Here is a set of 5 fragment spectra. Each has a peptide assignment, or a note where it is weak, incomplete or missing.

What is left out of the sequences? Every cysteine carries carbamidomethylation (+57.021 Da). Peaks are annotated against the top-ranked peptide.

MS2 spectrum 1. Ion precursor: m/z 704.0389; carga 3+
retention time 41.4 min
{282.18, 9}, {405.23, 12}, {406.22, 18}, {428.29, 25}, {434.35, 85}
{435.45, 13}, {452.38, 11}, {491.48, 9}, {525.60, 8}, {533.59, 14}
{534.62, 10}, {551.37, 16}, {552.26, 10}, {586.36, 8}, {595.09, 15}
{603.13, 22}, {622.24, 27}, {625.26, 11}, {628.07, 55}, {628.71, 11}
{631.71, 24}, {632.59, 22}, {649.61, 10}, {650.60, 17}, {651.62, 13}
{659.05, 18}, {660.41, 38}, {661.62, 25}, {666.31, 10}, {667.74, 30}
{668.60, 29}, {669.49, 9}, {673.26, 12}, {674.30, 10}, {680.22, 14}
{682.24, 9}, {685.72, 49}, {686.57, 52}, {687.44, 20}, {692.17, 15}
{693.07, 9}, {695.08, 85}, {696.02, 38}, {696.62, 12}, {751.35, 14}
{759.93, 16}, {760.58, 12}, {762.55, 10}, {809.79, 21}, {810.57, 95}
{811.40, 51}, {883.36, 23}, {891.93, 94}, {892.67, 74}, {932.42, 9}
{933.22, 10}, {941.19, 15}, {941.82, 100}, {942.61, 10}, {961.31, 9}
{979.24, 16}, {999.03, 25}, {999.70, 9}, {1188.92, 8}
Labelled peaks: y7²⁺ 406.22 | y10²⁺ +HQQ 603.13 | y12²⁺ +QW 759.93 | y13²⁺ +T 810.57 | y14²⁺ +Y 891.93 | y15²⁺ +V 941.82 | y15³⁺ 628.07 | y16²⁺ +D 999.03 | b10²⁺ 650.60 | y9-H2O²⁺ 525.60
First choice: LDVYTQWHQQPQTTK[+6.0201]PK[+6.0201] (almost certain, 99%)

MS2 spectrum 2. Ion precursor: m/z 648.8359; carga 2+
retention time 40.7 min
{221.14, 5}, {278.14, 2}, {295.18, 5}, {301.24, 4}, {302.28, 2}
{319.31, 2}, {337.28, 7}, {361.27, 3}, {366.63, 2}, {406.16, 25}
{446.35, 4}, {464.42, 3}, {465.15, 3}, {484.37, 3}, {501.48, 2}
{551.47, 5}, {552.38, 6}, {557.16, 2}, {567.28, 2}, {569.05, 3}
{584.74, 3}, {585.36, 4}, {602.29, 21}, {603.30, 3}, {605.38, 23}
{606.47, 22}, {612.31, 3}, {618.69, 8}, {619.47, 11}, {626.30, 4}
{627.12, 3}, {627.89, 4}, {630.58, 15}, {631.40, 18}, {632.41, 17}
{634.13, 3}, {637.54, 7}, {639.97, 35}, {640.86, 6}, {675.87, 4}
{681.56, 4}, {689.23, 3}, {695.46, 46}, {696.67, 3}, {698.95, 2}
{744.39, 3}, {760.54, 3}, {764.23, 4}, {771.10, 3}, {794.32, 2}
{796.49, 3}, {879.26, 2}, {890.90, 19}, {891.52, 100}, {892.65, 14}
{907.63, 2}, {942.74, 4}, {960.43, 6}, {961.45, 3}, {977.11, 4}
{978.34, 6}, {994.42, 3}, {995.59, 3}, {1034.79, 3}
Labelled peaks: y3 +PSK[+6.0201] 337.28 | y4 +F 484.37 | y6 +PN 695.46 | y8 +PV 891.52 | b2 +YG 221.14 | b3 +G 278.14 | b4 +Q 406.16 | b6 +PV 602.29 | b9 +PNF 960.43 | y3-H2O 319.31 | b6-NH3 585.36 | prec-H2O²⁺ 639.97 | b6 13C 603.30 | y8 13C 892.65 | b9 13C 961.45
First choice: YGGQPVPNFPSK[+6.0201] (almost certain, 99%)

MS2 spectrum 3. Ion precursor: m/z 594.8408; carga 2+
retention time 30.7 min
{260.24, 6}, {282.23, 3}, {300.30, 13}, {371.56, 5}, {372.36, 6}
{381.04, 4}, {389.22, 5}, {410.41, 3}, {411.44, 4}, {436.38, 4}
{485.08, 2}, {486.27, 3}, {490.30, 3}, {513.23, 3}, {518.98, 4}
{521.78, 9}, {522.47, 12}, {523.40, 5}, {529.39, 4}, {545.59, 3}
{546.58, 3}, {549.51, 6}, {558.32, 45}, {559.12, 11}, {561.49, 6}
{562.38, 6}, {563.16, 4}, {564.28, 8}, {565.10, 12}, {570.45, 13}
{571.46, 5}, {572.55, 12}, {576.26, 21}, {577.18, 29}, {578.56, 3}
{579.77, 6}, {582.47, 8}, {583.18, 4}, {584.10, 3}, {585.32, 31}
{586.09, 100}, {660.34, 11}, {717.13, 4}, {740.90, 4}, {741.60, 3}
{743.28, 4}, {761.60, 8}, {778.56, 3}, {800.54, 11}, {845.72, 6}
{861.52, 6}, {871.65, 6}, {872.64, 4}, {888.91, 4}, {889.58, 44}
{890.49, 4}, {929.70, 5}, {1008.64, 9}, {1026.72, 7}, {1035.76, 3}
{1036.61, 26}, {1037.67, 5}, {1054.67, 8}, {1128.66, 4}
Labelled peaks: y2 +FK[+6.0201] 300.30 | y4 +TQ 529.39 | y7 +TVA 800.54 | y8 +E 929.70 | y9 +P 1026.72 | b2 +R[+6.0201]P 260.24 | b3 +E 389.22 | b4 +T 490.30 | b6 +VA 660.34 | b7 +T 761.60 | b8 +Q 889.58 | b9 +F 1036.61 | y2-H2O 282.23 | y3-H2O 410.41 | y5-H2O 582.47 | b3-NH3 372.36 | b8-H2O 871.65 | a8 861.52 | y9-H2O or a9 1008.64 | prec-H2O²⁺ 586.09 | b8 13C 890.49 | b9 13C 1037.67
First choice: R[+6.0201]PETVATQFK[+6.0201] (almost certain, 99%)

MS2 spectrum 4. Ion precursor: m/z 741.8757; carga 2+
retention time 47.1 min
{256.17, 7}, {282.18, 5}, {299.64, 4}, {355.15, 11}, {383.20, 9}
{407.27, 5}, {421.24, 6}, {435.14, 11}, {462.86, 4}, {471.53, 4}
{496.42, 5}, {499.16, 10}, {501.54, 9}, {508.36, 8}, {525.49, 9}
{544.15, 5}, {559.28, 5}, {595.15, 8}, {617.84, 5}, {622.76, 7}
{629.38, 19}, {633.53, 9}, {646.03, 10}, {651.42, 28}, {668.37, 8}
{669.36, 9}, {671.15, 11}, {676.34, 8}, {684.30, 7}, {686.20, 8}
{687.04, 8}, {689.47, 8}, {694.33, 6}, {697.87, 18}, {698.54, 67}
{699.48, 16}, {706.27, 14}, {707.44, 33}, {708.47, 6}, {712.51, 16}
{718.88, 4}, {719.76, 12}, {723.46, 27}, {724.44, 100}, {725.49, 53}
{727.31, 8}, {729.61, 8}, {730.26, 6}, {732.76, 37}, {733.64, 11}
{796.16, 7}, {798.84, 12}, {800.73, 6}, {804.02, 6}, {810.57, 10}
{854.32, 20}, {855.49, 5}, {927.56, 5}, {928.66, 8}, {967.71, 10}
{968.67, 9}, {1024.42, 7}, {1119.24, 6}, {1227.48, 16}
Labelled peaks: y6 684.30 | y8 +GL 854.32 | y9 +I 967.71 | y13²⁺ 706.27 | b6 629.38 | b7 +G 686.20 | b9 +LQ 927.56 | y4-H2O 407.27 | b5-NH3 499.16 | b7-H2O 668.37 | b7-NH3 669.36 | prec-H2O²⁺ 732.76 | y8 13C 855.49
First choice: AGQCVIGLQMGTNK[+6.0201] (more likely than not, 65%); alternatively another sequence or form (less likely, 35%)

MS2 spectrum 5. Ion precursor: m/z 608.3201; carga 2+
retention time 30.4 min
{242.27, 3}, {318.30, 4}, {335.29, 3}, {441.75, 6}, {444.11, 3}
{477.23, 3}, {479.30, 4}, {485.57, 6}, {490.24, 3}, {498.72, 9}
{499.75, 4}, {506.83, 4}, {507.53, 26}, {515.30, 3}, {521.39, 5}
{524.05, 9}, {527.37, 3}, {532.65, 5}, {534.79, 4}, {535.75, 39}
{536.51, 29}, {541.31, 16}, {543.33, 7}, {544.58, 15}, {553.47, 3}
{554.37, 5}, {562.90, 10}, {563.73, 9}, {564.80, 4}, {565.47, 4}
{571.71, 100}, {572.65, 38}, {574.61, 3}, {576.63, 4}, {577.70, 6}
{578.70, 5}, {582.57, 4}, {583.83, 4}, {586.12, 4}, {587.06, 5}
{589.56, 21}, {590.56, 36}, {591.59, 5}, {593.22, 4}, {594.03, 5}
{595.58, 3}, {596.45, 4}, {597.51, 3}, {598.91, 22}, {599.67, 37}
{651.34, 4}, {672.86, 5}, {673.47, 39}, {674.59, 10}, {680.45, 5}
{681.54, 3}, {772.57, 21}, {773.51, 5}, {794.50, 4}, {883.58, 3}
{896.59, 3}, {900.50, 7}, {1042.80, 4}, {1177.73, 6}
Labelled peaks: y3 +GPR[+6.0201] 335.29 | y5 +GS 479.30 | y7 +HG 673.47 | y8 +V 772.57 | y9 +Q 900.50 | y10²⁺ +L 507.53 | b5 543.33 | b6 +H 680.45 | b8 +GG 794.50 | y3-NH3 318.30 | y9-NH3 883.58 | prec-H2O²⁺ 599.67 | y7 13C 674.59 | y8 13C 773.51
First choice: AMLQVHGGSGPR[+6.0201] (almost certain, 99%)

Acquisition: The specimen is from Mus musculus. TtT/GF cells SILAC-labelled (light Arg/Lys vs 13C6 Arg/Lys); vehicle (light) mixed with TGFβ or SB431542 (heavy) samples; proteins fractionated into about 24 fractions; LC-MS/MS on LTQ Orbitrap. For digestion, trypsin was used. The spectra were recorded on LTQ Orbitrap. Fragments were measured at unit resolution, so match them within 0.5 m/z.